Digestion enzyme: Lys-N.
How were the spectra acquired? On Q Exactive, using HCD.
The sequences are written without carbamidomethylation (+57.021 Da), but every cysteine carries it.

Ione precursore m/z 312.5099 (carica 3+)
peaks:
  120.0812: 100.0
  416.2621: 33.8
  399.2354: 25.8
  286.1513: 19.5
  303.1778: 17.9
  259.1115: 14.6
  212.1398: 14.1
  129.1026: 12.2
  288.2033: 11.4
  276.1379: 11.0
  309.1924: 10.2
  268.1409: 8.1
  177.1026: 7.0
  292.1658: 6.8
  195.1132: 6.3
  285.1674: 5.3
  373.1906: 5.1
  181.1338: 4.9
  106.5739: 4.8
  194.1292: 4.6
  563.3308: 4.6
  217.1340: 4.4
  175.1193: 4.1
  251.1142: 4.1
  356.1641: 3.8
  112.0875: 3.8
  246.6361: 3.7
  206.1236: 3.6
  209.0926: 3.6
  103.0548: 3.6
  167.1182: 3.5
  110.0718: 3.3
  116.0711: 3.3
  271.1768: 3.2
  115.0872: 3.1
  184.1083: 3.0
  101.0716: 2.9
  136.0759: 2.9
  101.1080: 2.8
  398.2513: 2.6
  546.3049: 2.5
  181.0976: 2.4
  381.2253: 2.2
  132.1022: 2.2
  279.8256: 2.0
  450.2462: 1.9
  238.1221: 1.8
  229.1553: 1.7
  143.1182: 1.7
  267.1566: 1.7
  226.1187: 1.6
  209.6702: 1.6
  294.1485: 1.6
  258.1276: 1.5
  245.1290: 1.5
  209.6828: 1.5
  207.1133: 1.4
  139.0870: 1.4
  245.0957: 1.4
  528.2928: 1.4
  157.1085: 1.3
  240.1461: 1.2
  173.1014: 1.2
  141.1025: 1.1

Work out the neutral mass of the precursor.
Applying (m/z − 1.00728) × 3 yields 934.508 Da.

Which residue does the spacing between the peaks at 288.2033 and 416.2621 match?
Measured gap 128.0588 versus residue mass 128.0586: a match to glutamine (Q).

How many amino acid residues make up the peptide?
A total of 7 residues.

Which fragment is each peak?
{"101.0716": "immonium Q", "101.1080": "a1", "112.0875": "immonium R-NH3", "120.0812": "immonium F", "132.1022": "y1", "212.1398": "b2-CH4SO", "217.1340": "internal-PF-CO", "245.0957": "internal-M(+15.99)P", "245.1290": "internal-PF", "258.1276": "b2-H2O", "259.1115": "b2-NH3", "271.1768": "y2-NH3", "276.1379": "b2", "285.1674": "internal-QR", "288.2033": "y2", "309.1924": "b3-CH4SO", "356.1641": "b3-NH3", "373.1906": "b3", "398.2513": "y3-H2O", "399.2354": "y3-NH3", "416.2621": "y3", "546.3049": "y4-NH3", "563.3308": "y4"}

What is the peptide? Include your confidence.
* KM(+15.99)PFQRL, confident

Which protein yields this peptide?
Histone H3 (BOX15_Mlig007297g1, A0A267ER72), residues 79 to 85; it is shared, with other genes numbering 2.

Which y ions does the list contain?
y1, y2, y3 and y4.

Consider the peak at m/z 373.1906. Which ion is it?
At m/z 373.1906: b3, corresponding to the first 3 residues (KMP), charge 1+.

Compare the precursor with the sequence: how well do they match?
Taking 312.5092 as the calculated m/z, the error equals +2.1 ppm.